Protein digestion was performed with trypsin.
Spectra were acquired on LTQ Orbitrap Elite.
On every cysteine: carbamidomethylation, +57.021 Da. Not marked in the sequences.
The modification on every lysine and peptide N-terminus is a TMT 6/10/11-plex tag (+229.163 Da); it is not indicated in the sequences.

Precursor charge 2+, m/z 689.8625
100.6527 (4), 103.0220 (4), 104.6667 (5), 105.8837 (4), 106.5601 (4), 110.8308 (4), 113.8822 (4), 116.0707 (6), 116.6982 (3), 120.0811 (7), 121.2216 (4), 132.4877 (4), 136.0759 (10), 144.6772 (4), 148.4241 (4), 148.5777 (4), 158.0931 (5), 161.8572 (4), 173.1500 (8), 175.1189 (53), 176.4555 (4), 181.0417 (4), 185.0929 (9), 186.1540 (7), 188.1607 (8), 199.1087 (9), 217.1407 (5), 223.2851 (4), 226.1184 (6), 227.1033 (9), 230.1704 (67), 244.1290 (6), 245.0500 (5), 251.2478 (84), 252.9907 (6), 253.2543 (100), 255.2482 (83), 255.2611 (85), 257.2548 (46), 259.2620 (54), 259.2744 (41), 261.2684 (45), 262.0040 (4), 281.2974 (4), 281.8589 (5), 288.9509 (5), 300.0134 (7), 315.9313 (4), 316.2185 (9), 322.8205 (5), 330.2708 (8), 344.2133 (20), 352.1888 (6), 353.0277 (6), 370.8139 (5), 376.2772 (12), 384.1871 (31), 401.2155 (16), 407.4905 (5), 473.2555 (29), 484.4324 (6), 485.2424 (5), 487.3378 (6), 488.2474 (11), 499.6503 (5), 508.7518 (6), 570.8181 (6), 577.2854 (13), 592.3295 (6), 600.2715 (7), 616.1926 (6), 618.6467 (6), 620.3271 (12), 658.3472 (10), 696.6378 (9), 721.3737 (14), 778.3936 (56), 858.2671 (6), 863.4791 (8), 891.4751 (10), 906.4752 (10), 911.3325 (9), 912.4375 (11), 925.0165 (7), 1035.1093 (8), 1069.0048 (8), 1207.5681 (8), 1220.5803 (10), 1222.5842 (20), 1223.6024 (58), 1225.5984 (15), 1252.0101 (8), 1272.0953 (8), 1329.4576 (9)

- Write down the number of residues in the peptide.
  The peptide has 10 residues.

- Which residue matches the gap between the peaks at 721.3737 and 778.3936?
  The match is glycine (G): gap 57.0199, residue mass 57.0215.

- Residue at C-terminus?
  Residue: arginine (R).

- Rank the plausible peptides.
  NEFTGISPER - 99%

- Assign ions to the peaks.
  120.0811 (Imm-F), 158.0931 (y1-NH3), 175.1189 (y1), 230.1704 (cleaved tag), 316.2185 (a1), 344.2133 (b1), 384.1871 (y3-NH3), 401.2155 (y3), 473.2555 (b2), 488.2474 (y4), 592.3295 (a3), 620.3271 (b3), 658.3472 (y6), 721.3737 (b4), 778.3936 (b5), 863.4791 (a6), 891.4751 (b6), 906.4752 (y8)

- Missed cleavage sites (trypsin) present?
  No, none.